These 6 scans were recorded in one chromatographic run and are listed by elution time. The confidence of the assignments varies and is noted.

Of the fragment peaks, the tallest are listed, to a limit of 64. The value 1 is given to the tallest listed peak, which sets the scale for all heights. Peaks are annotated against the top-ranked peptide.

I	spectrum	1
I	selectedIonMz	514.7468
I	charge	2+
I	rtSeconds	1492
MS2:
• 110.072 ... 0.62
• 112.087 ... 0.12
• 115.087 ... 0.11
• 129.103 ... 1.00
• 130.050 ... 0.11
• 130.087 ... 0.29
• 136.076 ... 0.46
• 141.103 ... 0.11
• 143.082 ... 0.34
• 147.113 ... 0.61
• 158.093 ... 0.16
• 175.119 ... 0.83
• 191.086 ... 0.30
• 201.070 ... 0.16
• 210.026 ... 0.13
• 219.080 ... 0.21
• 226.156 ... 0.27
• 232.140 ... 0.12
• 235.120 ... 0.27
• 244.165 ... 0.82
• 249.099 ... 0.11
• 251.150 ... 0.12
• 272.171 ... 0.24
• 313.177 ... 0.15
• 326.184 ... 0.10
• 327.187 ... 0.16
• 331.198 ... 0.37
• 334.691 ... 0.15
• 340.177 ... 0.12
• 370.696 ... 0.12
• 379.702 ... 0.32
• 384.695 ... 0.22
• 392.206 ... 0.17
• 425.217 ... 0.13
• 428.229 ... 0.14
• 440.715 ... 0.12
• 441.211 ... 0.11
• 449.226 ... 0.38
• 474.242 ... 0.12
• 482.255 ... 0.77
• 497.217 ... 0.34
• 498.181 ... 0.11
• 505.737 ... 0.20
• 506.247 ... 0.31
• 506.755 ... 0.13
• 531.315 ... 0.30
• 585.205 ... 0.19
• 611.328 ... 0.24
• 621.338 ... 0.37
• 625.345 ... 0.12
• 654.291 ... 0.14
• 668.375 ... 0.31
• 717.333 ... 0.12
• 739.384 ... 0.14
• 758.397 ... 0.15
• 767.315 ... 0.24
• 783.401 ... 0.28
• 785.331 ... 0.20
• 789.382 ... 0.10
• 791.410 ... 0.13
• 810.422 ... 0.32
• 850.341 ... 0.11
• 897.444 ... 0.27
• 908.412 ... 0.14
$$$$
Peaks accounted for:
ion	m/z
y1 +K	147.113
y2 +P	244.165
y3 +S	331.198
y5 +SI	531.315
y6 +H	668.375
y6++	334.691
y7 +D	783.401
y7++	392.206
y8 +N	897.444
y8++	449.226
b4	498.181
b5 +S	585.205
b7 +IS	785.331
y1-H2O	129.103
y1-NH3	130.087
y2-H2O	226.156
y8-NH3++	440.715
b7-H2O	767.315
prec-H2O++	505.737
HSIS internal	425.217
Imm-H	110.072
Proposed sequence: MNDHSISPK (very strong)
PTMs: none; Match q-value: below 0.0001; Measured neutral mass: 1027.479 Da; Residues the ladder does not order: none

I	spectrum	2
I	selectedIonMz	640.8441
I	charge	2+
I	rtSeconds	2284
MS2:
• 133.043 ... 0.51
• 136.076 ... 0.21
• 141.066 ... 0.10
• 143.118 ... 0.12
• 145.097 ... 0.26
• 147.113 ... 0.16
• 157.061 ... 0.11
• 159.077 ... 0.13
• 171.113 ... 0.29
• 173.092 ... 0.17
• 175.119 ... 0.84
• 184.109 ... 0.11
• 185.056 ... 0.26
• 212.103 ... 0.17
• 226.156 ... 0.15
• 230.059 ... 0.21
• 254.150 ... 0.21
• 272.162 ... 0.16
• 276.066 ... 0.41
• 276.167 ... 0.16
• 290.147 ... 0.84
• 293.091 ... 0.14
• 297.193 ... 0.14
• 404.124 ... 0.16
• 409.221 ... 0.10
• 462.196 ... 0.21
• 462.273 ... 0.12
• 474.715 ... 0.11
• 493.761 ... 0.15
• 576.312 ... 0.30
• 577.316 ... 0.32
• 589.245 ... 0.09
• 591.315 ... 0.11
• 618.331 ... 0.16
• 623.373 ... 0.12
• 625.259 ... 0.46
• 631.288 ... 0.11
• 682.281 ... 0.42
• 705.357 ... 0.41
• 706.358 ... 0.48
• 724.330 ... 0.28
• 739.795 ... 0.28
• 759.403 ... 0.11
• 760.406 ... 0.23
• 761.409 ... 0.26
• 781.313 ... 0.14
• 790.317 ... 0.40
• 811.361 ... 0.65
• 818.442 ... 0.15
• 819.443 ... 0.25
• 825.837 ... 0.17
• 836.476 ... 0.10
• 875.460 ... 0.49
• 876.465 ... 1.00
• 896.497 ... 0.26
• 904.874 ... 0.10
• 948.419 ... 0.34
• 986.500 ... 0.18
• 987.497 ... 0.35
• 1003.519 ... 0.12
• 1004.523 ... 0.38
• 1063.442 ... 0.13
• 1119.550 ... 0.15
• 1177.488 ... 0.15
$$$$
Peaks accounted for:
ion	m/z
y1 +K	147.113
y5	618.331
b7	760.406
Proposed sequence: LANNIHPNM[+15.9949]IK (weak); else VAFRTPFDATR (very weak)
More than one peptide fits the precursor and some of the fragments.
Measured neutral mass: 1279.674 Da
Further peaks fit a co-eluting peptide: LGTATDGENDHSVYGDDR (3+), giving b2 171.113, y1 175.119, b3 272.162, y2 290.147, y4 462.196, y5 625.259, y6 724.330, y7 811.361, y8 948.419, y9 1063.442, y10 1177.488

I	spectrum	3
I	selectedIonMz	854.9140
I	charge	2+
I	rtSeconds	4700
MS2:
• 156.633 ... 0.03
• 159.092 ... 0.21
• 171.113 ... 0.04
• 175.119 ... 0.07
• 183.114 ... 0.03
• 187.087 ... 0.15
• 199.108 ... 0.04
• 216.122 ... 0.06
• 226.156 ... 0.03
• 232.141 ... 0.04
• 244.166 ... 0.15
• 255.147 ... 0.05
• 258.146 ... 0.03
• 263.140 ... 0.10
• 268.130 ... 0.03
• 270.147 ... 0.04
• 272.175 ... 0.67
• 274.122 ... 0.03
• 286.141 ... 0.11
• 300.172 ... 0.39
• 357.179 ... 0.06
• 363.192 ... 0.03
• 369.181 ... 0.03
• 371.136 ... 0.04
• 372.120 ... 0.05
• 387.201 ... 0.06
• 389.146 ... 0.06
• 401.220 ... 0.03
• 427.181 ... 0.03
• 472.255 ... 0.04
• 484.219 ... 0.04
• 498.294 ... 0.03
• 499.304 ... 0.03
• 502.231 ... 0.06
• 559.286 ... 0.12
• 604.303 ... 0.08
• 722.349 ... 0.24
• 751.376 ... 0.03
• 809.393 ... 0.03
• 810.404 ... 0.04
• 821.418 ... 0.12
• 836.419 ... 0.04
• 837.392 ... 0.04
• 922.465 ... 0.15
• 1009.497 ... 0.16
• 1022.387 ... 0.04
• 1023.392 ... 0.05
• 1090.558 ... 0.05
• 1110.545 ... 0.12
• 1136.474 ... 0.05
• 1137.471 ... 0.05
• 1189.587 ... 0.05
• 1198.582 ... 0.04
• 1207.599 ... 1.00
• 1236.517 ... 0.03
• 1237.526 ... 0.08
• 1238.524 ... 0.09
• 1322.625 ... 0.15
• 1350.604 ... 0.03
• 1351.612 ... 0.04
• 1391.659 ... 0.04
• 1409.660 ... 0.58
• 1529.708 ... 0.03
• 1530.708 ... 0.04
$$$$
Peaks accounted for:
ion	m/z
y1 +R	175.119
y2 +P	272.175
y4 +AE	472.255
y5 +S	559.286
y6 +Y	722.349
y7 +V	821.418
y8 +T	922.465
y9 +S	1009.497
y10 +T	1110.545
y11 +P	1207.599
y11++	604.303
y12 +D	1322.625
y13 +S	1409.660
b2 +LW	300.172
b3 +S	387.201
b4 +D	502.231
y2-NH3	255.147
y11-H2O	1189.587
y13-H2O	1391.659
b4-H2O	484.219
PT-CO internal	171.113
PT internal	199.108
VY internal	263.140
PTS-H2O internal	268.130
WS internal	274.122
PTS internal	286.141
WSD-H2O internal	371.136
WSD internal	389.146
Imm-W	159.092
Proposed sequence: LWSDPTSTVYSAEPR (very strong)
PTMs: none; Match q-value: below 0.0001; Measured neutral mass: 1707.813 Da; Residues the ladder does not order: L1-W2, A12-E13

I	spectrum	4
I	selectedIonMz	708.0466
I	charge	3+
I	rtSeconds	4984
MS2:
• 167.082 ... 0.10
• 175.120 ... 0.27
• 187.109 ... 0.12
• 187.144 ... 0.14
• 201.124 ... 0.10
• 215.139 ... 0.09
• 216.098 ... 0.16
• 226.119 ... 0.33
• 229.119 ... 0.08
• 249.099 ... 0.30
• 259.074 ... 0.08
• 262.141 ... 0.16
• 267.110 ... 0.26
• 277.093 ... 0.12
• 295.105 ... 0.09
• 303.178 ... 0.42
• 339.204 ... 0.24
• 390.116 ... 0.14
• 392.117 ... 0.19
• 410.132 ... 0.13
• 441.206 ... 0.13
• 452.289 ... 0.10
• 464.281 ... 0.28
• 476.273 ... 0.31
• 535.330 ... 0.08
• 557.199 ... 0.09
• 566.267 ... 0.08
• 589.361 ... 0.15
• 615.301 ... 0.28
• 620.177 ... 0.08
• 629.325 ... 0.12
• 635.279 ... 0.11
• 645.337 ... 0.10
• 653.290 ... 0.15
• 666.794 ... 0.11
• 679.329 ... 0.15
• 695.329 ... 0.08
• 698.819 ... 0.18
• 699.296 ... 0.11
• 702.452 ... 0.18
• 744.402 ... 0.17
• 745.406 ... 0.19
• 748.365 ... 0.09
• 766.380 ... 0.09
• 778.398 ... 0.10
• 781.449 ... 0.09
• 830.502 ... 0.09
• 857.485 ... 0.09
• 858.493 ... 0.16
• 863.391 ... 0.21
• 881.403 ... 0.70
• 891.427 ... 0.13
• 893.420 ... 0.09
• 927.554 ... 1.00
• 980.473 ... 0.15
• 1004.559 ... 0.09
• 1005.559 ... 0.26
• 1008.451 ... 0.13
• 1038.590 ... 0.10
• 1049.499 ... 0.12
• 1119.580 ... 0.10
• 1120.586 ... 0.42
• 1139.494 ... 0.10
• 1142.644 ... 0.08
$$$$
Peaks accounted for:
ion	m/z
y2 +DK	262.141
y4 +TL	476.273
y5 +I	589.361
y7 +QL	830.502
y8 +P	927.554
y8++	464.281
y10 +SQ	1142.644
b2 +EH	267.110
b6	653.290
b7 +L	766.380
b8 +D	881.403
b8++	441.206
b9 +V	980.473
y9-NH3	1038.590
b2-H2O	249.099
b6-H2O	635.279
b7-H2O	748.365
b8-H2O	863.391
b10-H2O	1049.499
VS internal	187.109
IT-CO internal	187.144
SL internal	201.124
IT internal	215.139
SQ internal	216.098
QP internal	226.119
LD internal	229.119
PQL internal	339.204
PQLI internal	452.289
PTTSLD internal	615.301
Proposed sequence: EHPTTSLDVSQPQLITLDK (strong)
PTMs: none; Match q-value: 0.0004; Measured neutral mass: 2121.118 Da; Residues the ladder does not order: E1-H2, P3-S6, S10-Q11, Q13-L14, T16-L17, D18-K19

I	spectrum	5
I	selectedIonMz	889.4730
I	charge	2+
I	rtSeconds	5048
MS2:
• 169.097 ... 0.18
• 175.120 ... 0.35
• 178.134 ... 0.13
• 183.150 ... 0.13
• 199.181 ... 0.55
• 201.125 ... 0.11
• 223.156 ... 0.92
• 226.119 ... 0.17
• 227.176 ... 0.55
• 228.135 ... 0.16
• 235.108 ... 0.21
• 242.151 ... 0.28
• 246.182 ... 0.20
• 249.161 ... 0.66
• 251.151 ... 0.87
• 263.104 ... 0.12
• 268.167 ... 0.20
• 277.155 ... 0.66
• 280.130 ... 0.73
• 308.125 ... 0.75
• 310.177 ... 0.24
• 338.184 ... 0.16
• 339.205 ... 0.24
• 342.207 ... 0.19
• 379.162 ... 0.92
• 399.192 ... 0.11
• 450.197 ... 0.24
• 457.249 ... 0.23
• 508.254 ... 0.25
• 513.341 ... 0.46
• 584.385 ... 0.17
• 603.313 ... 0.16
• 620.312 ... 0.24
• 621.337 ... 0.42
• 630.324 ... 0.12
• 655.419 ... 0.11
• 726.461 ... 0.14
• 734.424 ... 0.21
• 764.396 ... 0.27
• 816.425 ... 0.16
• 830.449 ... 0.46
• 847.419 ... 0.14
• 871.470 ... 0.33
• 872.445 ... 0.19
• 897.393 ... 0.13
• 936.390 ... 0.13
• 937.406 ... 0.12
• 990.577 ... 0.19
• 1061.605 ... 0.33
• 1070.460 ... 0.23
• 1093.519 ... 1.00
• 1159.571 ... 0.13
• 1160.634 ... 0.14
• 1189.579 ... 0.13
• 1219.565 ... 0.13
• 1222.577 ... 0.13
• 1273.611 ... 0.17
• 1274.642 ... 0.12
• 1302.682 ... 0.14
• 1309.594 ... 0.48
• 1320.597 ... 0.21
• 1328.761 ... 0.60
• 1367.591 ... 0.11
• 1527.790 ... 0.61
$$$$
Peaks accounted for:
ion	m/z
y2 +VK	246.182
y10	1189.579
y11 +L	1302.682
y13 +PQ	1527.790
y13++	764.396
b2 +HL	251.151
b11	1320.597
b14++ +IVV	816.425
a2	223.156
Proposed sequence: HLPQLC[+57.0215]DNNLDIVVK (strong)
PTMs: carbamidomethylation on C6; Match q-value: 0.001; Measured neutral mass: 1776.931 Da; Residues the ladder does not order: H1-L2, P3-Q4, C6-D11, I12-V13

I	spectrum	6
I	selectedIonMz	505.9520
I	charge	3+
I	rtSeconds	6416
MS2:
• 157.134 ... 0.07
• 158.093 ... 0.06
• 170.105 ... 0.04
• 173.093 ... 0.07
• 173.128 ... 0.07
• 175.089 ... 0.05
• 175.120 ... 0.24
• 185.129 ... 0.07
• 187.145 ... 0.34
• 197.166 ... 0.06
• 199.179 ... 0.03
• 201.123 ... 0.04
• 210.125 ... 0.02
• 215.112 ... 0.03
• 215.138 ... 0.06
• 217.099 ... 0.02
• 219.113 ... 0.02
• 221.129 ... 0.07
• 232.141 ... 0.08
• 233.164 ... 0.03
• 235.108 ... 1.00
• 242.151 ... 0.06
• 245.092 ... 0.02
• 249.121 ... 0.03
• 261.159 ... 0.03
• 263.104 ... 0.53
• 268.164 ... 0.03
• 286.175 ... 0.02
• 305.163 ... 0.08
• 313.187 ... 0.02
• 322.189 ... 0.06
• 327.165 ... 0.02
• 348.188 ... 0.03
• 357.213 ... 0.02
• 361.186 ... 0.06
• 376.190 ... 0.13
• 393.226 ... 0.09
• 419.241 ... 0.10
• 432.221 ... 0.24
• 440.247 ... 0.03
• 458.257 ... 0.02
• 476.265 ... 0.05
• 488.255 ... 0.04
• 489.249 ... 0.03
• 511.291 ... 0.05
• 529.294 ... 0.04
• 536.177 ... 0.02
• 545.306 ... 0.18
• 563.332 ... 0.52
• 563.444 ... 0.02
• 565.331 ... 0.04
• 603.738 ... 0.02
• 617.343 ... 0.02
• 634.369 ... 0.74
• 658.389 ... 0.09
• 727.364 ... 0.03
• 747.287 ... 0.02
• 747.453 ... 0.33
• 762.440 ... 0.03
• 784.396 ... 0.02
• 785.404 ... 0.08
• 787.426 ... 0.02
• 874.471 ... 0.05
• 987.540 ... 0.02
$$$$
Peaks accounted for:
ion	m/z
y1 +R	175.120
y2 +G	232.141
y3 +E	361.186
y4 +A	432.221
y5 +I	545.306
y6 +L	658.389
y7 +E	787.426
y8 +S	874.471
y9 +L	987.540
b2 +TA	173.093
b5 +ATL	458.257
b6 +A	529.294
y1-NH3	158.093
y2-NH3	215.112
b4-H2O	327.165
b5-H2O	440.247
b6-H2O	511.291
Proposed sequence: TAATLALSELIAEGR (very strong)
PTMs: none; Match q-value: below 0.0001; Measured neutral mass: 1514.834 Da; Residues the ladder does not order: T1-A2, A3-L5
Further peaks fit a co-eluting peptide: DFLAGLAFR (2+), giving b2 263.104, y2 322.189, b3 376.190, y3 393.226, y5 563.332, y6 634.369, y7 747.453

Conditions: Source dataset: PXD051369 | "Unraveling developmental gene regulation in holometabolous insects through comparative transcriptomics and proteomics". This one is from Bombyx mori. The sample: material: whole animal; time: pupa, day 3 post-pupation; stage: pupa. The digesting enzyme was trypsin. Precursors were fragmented using HCD; instrument: Orbitrap Exploris 480.